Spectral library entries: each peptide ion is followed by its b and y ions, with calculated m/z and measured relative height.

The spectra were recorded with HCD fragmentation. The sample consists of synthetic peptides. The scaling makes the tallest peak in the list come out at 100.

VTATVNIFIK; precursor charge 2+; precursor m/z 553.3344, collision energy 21
147.1128 7 <y1>; 201.1234 59 <b2>; 260.1969 3 <y2>; 272.1605 2 <b3>; 373.2082 7 <b4>;
407.2653 5 <y3>; 417.7578 2 <y7++>; 453.2764 9 <y8++>; 472.2766 2 <b5>; 503.8002 14 <y9++>;
520.3494 2 <y4>; 634.3923 14 <y5>; 699.4036 2 <b7>; 733.4607 17 <y6>; 834.5084 34 <y7>;
905.5455 100 <y8>; 959.5560 1 <b9>; 1006.5931 19 <y9>

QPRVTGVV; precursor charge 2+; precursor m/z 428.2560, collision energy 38
118.0863 100 <y1>; 217.1547 9 <y2>; 320.1823 9 <b6++>; 369.7165 25 <b7++>; 639.3573 67 <b6>;
727.4461 11 <y7>; 738.4257 20 <b7>

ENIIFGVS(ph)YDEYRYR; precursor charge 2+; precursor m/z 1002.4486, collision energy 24
175.1190 17 <y1>; 244.0928 33 <b2>; 357.1768 86 <b3>; 470.2609 50 <b4>; 617.3293 18 <b5>;
657.3467 19 <y4>; 694.2875 21 <y10++>; 767.8218 84 <y11++>; 773.4192 26 <b7>; 786.3893 38 <y5>;
824.3638 100 <y12++>; 880.9058 34 <y13++>; 937.9273 36 <y14++>; 1218.5078 15 <b10>; 1231.4779 86 <y8>;
1387.5679 86 <y10>; 1534.6362 63 <y11>

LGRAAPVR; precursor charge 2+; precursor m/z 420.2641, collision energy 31
171.1128 10 <b2>; 175.1190 100 <y1>; 235.1477 9 <b5++>; 283.6741 54 <b6++>; 327.2139 21 <b3>;
335.2114 4 <y6++>; 363.7221 8 <y7++>; 371.2401 20 <y3>; 398.2510 4 <b4>; 442.2773 25 <y4>;
469.2881 41 <b5>; 513.3143 57 <y5>; 665.4093 50 <b7>

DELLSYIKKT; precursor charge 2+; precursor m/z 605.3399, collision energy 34
120.0655 3 <y1>; 245.0768 100 <b2>; 248.1605 14 <y2>; 358.1609 40 <b3>; 370.2211 1 <y6++>;
376.2554 18 <y3>; 426.7631 3 <y7++>; 471.2449 4 <b4>; 483.3051 8 <y8++>; 489.3395 6 <y4>;
547.8264 2 <y9++>; 558.2770 2 <b5>; 652.4028 7 <y5>; 739.4349 25 <y6>; 852.5189 15 <y7>;
965.6030 6 <y8>

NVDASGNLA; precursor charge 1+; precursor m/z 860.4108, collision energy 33
214.1186 100 <b2>; 329.1456 93 <b3>; 400.1827 25 <b4>; 461.2354 7 <y5>; 487.2147 20 <b5>;
544.2361 11 <b6>; 658.2791 17 <b7>; 771.3632 28 <b8>

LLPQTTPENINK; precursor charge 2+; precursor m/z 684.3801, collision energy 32
147.1128 5 <y1>; 227.1754 8 <b2>; 261.1557 17 <y2>; 357.6927 4 <y6++>; 374.2398 4 <y3>;
488.2827 8 <y4>; 522.7697 3 <y9++>; 571.2960 100 <y10++>; 617.3253 2 <y5>; 627.8381 2 <y11++>;
714.3781 45 <y6>; 815.4258 15 <y7>; 916.4734 46 <y8>; 1044.5320 7 <y9>; 1141.5848 16 <y10>

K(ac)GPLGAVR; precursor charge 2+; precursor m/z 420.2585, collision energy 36
175.1190 27 <y1>; 228.1343 24 <b2>; 274.1874 5 <y2>; 306.6950 18 <y6++>; 325.1870 15 <b3>;
345.2245 6 <y3>; 402.2459 79 <y4>; 438.2711 4 <b4>; 495.2926 3 <b5>; 515.3300 46 <y5>;
612.3828 93 <y6>; 669.4042 100 <y7>

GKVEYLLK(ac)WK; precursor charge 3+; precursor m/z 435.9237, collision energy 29
147.1128 16 <y1>; 186.1237 10 <b2>; 252.1525 4 <y3++>; 285.1921 7 <b3>; 308.6945 10 <y4++>;
333.1921 53 <y2>; 414.2347 15 <b4>; 503.2976 95 <y3>; 577.2980 52 <b5>; 616.3817 100 <y4>;
690.3821 31 <b6>; 729.4658 9 <y5>; 803.4662 6 <b7>

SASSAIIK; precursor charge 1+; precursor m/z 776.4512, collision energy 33
147.1128 21 <y1>; 159.0764 12 <b2>; 246.1084 20 <b3>; 260.1969 43 <y2>; 333.1405 6 <b4>;
373.2809 29 <y3>; 404.1776 100 <b5>; 444.3181 11 <y4>; 517.2617 54 <b6>; 531.3501 9 <y5>;
618.3821 10 <y6>; 630.3457 5 <b7>; 689.4192 1 <y7>

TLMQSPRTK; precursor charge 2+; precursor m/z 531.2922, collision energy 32
147.1128 30 <y1>; 215.1390 66 <b2>; 346.1795 5 <b3>; 358.7061 5 <y6++>; 424.2263 48 <y7++>;
458.2395 5 <b8++>; 474.2381 3 <b4>; 480.7684 12 <y8++>; 501.3144 26 <y4>; 561.2701 2 <b5>;
588.3464 57 <y5>; 716.4050 64 <y6>; 847.4454 100 <y7>; 915.4717 3 <b8>; 960.5295 3 <y8>

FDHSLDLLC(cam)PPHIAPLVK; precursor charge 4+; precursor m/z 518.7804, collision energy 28
147.1128 13 <y1>; 246.1812 4 <y2>; 358.1559 21 <b6++>; 377.8830 5 <y10+++>; 389.2527 14 <y7++>;
400.1616 5 <b3>; 414.6980 8 <b7++>; 415.5776 4 <y11+++>; 437.7791 16 <y8++>; 456.3181 7 <y4>;
471.2400 2 <b8++>; 486.3055 100 <y9++>; 487.1936 5 <b4>; 527.3552 6 <y5>; 566.3208 94 <y10++>;
600.2776 5 <b5>; 622.8629 24 <y11++>; 640.4392 5 <y6>; 642.3486 4 <y17+++>; 642.6696 5 <b17+++>;
679.4048 13 <y12++>; 715.3046 49 <b6>; 736.9183 5 <y13++>; 808.8981 2 <b14++>; 828.3887 41 <b7>;
874.5509 11 <y8>; 941.4727 7 <b8>; 971.6036 20 <y9>; 1131.6343 1 <y10>

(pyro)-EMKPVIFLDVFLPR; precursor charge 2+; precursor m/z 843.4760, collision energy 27
175.1190 30 <y1>; 272.1717 64 <y2>; 371.1747 25 <b3>; 385.2558 22 <y3>; 468.2275 27 <b4>;
532.3242 26 <y4>; 567.2960 84 <b5>; 631.3926 54 <y5>; 658.3923 11 <y11++>; 680.3800 56 <b6>;
746.4196 39 <y6>; 827.4484 21 <b7>; 859.5036 50 <y7>; 1006.5720 100 <y8>; 1055.5594 15 <b9>;
1119.6561 57 <y9>; 1218.7245 14 <y10>; 1315.7772 63 <y11>